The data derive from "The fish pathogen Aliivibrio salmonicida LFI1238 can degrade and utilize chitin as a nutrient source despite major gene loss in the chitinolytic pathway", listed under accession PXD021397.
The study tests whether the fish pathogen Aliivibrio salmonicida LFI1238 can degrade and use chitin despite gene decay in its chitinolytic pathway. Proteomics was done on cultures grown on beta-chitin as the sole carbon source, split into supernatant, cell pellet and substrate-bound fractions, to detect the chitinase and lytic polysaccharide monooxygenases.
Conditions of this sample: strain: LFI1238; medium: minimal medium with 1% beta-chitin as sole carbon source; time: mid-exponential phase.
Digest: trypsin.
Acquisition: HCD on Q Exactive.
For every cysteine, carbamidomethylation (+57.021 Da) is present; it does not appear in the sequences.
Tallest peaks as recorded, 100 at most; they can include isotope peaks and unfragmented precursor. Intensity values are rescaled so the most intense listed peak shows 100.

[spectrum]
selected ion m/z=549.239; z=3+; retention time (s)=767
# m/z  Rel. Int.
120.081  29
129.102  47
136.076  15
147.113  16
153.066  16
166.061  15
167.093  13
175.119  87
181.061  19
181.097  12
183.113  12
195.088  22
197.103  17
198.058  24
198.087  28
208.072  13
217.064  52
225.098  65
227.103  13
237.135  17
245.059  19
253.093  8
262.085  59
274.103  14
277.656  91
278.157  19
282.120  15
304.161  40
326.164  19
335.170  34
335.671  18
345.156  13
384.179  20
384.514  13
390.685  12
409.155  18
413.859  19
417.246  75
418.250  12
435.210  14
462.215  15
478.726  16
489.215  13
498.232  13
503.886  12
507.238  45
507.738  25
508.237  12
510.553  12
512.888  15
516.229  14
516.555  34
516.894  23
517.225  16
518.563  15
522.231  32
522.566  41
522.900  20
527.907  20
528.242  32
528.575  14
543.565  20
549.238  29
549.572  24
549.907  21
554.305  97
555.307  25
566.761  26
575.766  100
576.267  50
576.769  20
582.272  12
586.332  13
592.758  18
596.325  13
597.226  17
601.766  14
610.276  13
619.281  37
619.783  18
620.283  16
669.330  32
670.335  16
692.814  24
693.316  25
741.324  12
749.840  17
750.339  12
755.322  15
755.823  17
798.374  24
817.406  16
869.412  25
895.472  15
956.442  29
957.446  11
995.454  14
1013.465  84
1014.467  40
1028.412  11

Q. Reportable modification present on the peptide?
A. Yes, the following: oxidation on M1.

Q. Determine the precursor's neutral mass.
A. The calculation (m/z − 1.00728) × 3 returns 1644.695 Da.

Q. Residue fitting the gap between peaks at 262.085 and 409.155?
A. Taking the difference yields 147.070, in agreement with phenylalanine (F), residue mass 147.068.

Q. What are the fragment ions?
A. y1 (175.119); y2 (304.161); y3 (417.246); y4 (554.305); y4^2 (277.656); y5 (669.330); y5^2 (335.170); y6 (798.374); y7 (869.412); y7^2 (435.210); y8 (956.442); y8^2 (478.726); y9 (1013.465); y9^2 (507.238); y10^2 (575.766); y11^2 (619.281); y12^2 (692.814); y12^3 (462.215); y13^2 (749.840); b2 (262.085); b3 (409.155); y5-H2O^2 (326.164); y6-H2O^2 (390.685); y9-H2O (995.454); y9-H2O^2 (498.232); y10-H2O^2 (566.761); y11-H2O^2 (610.276); y13-NH3^2 (741.324); b2-CH4SO (198.087); b2-NH3 (245.059); b3-CH4SO (345.156); b10-CH4SO (1028.412); parent-CH4SO^3 (527.907); parent-NH3^3 (543.565); parent^3 (549.238); internal HG-CO (167.093); internal HG (195.088); internal SH-CO (197.103); internal SH (225.098); internal DH (253.093); internal SHG (282.120); immonium F (120.081); y4^2 M+1 (278.157); y5^2 M+1 (335.671); y3 M+1 (418.250); y9^2 M+1 (507.738); y9^2 M+2 (508.237); parent-CH4SO^3 M+1 (528.242); parent-CH4SO^3 M+2 (528.575); parent^3 M+1 (549.572); parent^3 M+2 (549.907); y4 M+1 (555.307); y10^2 M+1 (576.267); y10^2 M+2 (576.769); y11^2 M+1 (619.783); y11^2 M+2 (620.283); y5 M+1 (670.335); y12^2 M+1 (693.316); y13^2 M+1 (750.339); y8 M+1 (957.446); y9 M+1 (1014.467)

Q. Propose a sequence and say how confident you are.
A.
#1 M(+15.99)NFSHGSAEDHIER, 99%